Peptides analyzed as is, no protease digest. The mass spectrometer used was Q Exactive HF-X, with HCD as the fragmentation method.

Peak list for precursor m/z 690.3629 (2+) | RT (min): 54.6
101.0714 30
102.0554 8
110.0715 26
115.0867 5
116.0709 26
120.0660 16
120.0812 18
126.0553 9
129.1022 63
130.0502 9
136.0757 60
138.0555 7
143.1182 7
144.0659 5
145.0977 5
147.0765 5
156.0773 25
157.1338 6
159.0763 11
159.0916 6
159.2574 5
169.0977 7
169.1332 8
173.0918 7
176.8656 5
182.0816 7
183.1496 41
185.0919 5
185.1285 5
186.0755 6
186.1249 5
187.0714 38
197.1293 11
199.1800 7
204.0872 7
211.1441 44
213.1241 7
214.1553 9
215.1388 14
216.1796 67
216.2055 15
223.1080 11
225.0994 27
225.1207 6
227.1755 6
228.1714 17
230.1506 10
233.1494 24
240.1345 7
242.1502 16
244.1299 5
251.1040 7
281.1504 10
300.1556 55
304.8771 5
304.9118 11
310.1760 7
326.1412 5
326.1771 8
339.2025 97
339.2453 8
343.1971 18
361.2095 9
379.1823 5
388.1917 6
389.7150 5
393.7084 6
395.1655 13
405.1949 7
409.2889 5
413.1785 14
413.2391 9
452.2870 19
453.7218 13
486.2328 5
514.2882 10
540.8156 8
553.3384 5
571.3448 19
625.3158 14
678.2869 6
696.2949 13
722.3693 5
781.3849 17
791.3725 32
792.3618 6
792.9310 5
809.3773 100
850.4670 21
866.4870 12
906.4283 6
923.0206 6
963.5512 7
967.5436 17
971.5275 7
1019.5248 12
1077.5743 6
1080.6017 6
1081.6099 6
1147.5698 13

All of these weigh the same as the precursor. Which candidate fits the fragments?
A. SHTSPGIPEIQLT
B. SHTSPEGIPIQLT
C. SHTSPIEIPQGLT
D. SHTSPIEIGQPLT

It is B, SHTSPEGIPIQLT.

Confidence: very high
Fragment annotation: immonium Q 101.0714; y1-H2O 102.0554; immonium H 110.0715; y1 120.0660; y2-H2O 215.1388; b2 225.0994; y2 233.1494; internal EGI 300.1556; b3 326.1412; internal PIQ 339.2025; y3-H2O 343.1971; y3 361.2095; b4-H2O 395.1655; b8²⁺ 405.1949; b4 413.1785; internal IPIQ 452.2870; b9²⁺ 453.7218; y5-H2O 553.3384; y5 571.3448; b7-H2O 678.2869; b7 696.2949; a8 781.3849; b8-H2O 791.3725; b8 809.3773; b9 906.4283; y9 967.5436; b10 1019.5248; b11 1147.5698